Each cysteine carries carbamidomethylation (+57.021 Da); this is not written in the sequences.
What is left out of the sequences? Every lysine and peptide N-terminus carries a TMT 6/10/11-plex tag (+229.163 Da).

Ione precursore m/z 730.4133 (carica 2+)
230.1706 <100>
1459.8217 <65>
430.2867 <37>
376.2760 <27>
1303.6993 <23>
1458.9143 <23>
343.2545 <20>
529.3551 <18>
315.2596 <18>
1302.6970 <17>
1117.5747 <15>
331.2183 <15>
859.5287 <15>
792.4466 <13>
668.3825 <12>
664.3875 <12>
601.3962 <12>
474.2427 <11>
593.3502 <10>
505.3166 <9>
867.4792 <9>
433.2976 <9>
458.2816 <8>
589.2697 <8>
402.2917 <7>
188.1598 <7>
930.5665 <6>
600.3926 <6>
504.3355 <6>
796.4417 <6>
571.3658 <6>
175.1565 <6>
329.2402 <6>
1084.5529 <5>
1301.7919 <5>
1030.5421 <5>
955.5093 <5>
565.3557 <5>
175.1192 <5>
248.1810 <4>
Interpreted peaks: {"230.1706": "intact tag", "315.2596": "a1", "343.2545": "b1", "376.2760": "y1", "402.2917": "a2", "430.2867": "b2", "505.3166": "y2", "565.3557": "a3", "593.3502": "b3", "664.3875": "b4", "668.3825": "y3", "792.4466": "b5", "796.4417": "y4", "867.4792": "y5", "955.5093": "b6", "1030.5421": "y6", "1084.5529": "b7", "1117.5747": "y7", "1459.8217": "parent"}
Candidate peptides:
1. ISYAQYEK 99%
Modifications: only the fixed ones; Elemental formula: C62[13C]8H108N12[15N]2O19; Precursor mass error: -0.3 ppm; Bonds covered: 7 of 7; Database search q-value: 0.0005; Stretches of unproven order: none

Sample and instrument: Biological source: Homo sapiens. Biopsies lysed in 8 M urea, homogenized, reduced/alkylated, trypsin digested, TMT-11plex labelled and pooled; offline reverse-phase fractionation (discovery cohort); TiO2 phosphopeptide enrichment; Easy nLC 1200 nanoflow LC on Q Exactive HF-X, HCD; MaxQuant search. Sample conditions: material: esophageal biopsy; multiplexed: Barrett's esophagus, paired adjacent normal and non-Barrett's control biopsies. The peptides result from digestion with trypsin. Run on Q Exactive HF-X. Where isotope peaks gave a fragment's charge, it was converted to its singly charged m/z.